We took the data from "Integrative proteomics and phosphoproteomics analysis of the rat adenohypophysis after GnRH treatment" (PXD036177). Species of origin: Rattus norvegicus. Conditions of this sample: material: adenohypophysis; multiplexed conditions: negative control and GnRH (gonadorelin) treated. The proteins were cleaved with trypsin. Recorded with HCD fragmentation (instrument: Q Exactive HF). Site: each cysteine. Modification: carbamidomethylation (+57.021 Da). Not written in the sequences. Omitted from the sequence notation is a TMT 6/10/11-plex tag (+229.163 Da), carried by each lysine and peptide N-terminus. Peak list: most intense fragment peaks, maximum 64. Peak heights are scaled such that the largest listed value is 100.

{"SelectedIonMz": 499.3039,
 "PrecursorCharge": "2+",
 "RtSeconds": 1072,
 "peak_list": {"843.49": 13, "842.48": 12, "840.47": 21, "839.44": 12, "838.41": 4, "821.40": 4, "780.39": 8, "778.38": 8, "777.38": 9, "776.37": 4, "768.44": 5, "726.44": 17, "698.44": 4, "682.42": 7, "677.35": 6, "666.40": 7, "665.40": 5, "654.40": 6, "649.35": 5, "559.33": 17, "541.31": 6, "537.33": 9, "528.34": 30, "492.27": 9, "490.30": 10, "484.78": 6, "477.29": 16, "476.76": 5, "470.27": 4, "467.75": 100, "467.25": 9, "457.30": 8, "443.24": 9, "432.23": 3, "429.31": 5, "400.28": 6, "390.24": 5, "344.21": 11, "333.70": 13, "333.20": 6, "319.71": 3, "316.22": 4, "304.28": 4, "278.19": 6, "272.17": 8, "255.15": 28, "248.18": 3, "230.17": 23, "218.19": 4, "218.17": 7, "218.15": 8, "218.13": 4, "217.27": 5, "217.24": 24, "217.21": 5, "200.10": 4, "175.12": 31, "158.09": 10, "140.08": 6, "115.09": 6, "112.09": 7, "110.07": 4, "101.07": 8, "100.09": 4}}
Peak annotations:
  175.12 y1
  272.17 y2
  470.27 y4
  541.31 y5
  654.40 y6
  344.21 b1
  457.30 b2
  528.34 b3
  726.44 b5
  158.09 y1-NH3
  255.15 y2-NH3
  316.22 a1
  429.31 a2
  490.30 prec-H2O(2+)
  112.09 Imm-R-NH3
  230.17 cleaved tag
Likeliest peptide: NLAPTPR - 0.98
PTMs: only the fixed ones | Explained intensity: 31% | Backbone bonds with an ion: 5 of 6 | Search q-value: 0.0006 | Species: Rattus norvegicus | Neutral mass: 996.593 Da